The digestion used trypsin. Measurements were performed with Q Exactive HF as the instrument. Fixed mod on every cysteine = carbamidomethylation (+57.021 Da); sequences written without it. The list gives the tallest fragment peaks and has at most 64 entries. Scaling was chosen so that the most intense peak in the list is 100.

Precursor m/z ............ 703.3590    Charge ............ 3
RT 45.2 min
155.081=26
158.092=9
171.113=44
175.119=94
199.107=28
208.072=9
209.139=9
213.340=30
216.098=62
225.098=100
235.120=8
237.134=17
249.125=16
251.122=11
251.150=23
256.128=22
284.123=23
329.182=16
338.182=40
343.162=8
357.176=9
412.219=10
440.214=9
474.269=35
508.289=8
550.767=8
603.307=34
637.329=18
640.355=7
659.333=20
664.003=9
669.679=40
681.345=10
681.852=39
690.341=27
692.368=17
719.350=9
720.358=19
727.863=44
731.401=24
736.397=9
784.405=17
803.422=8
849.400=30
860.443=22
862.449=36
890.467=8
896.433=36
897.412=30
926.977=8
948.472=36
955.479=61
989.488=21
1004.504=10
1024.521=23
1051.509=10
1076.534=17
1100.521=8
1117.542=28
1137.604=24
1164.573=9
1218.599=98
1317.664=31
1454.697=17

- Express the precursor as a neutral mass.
  Result 2107.055 Da; calc: (m/z − 1.00728) × 3.

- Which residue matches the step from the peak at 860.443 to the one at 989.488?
  A gap of 129.045 fits glutamate (E), residue mass 129.043.

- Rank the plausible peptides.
  TPGEGVIHVTQEEKEAIDR
Certainty: 99%
Also possible: n/a

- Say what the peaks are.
  y1 +R = 175.119, y4 +AID = 474.269, y5 +E = 603.307, y6 +K = 731.401, y7 +E = 860.443, y8 +E = 989.488, y9 +Q = 1117.542, y10 +T = 1218.599, y11 +V = 1317.664, y11 2+ = 659.333, y12 2+ +H = 727.863, y13 2+ +I = 784.405, y15 2+ +GV = 862.449, y16 2+ +E = 926.977, y17 2+ +G = 955.479, b2 +TP = 199.107, b3 +G = 256.128, b9 = 890.467, y1-NH3 = 158.092, y9-NH3 = 1100.521, y9-NH3 2+ = 550.767, y12-NH3 2+ = 719.350, a2 = 171.113, int PG = 155.081, int HV-CO = 209.139, int HV = 237.134, int IH = 251.150, int PGE = 284.123, int VTQ = 329.182, int HVT = 338.182, int GEGV = 343.162, int PGEGV = 440.214

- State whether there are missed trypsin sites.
  1, on the C-terminal side of K14.

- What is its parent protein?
  UV excision repair protein RAD23 (DPMN_084729, A0A9D4BJI7), residues 347 to 365 (other genes whose proteins hold it: 1).

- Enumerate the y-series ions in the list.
  y1, y4, y5, y6, y7, y8, y9, y10, y11, y12, y13, y15, y16 and y17.

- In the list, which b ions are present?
  b2, b3 and b9.